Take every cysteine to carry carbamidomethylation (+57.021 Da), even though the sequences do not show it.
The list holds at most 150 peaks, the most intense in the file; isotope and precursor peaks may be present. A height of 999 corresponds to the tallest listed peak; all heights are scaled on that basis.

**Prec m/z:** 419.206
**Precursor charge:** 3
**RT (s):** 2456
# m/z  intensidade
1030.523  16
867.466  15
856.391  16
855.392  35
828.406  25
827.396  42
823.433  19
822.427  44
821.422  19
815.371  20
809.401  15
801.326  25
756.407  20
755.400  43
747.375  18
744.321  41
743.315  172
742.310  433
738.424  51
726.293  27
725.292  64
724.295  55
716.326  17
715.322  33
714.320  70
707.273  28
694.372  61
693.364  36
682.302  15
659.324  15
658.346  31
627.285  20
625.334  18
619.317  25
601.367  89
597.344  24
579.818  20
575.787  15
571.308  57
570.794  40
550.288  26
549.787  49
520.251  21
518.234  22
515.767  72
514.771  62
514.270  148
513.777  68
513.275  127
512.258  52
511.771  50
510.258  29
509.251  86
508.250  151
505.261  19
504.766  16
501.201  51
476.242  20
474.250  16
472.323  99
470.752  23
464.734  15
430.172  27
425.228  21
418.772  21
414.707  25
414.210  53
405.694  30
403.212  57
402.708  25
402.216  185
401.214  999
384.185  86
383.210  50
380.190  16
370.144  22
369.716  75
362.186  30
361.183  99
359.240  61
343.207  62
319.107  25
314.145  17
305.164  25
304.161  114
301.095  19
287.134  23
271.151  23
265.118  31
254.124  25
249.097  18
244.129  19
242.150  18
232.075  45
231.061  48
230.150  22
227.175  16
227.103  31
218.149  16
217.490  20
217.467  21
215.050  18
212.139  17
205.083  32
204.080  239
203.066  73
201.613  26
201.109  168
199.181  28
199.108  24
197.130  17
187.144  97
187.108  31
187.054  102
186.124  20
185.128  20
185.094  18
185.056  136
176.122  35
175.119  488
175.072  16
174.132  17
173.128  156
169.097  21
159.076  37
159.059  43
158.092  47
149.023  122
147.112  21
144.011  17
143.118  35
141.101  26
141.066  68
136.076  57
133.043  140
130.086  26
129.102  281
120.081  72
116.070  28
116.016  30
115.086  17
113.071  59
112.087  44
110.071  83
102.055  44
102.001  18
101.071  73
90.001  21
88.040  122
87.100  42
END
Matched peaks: 175.119: y1 +R | 304.161: y2 +E | 401.214: y3 +P | 201.109: y3^2 | 571.308: y5 +GI | 658.346: y6 +S | 755.400: y7 +P | 513.275: y9^2 +NR | 570.794: y10^2 +S[Formyl] | 231.061: b2 +DS[Formyl] | 501.201: b4 +NR | 742.310: b7 +PSG | 855.392: b8 +I | 158.092: y1-NH3 | 287.134: y2-NH3 | 383.210: y3-H2O | 384.185: y3-NH3 | 504.766: y9-NH3^2 | 724.295: b7-H2O | 725.292: b7-NH3 | 88.040: a1 | 203.066: a2 | 827.396: a8 | 199.108: int PE-CO | 227.103: int PE | 271.151: int NR | 102.055: imm(E) | 112.087: imm(R-NH3) | 176.122: y1 M+1 | 201.613: y3^2 M+1 | 305.164: y2 M+1 | 402.216: y3 M+1 | 513.777: y9^2 M+1 | 726.293: b7-NH3 M+1 | 743.315: b7 M+1 | 744.321: b7 M+2 | 756.407: y7 M+1 | 828.406: a8 M+1 | 856.391: b8 M+1
Proposed peptide: DS[Formyl]NRPSGIPER, probability 0.75; [Formyl]-DSNRPSGIPER, probability 0.15
Localization is not certain.
Observed mass: 1254.596 Da

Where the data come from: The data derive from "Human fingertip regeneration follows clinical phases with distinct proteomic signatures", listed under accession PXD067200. Sample source (organism): Homo sapiens. Cleavage enzyme: trypsin. Mass spectrometer: Q Exactive HF.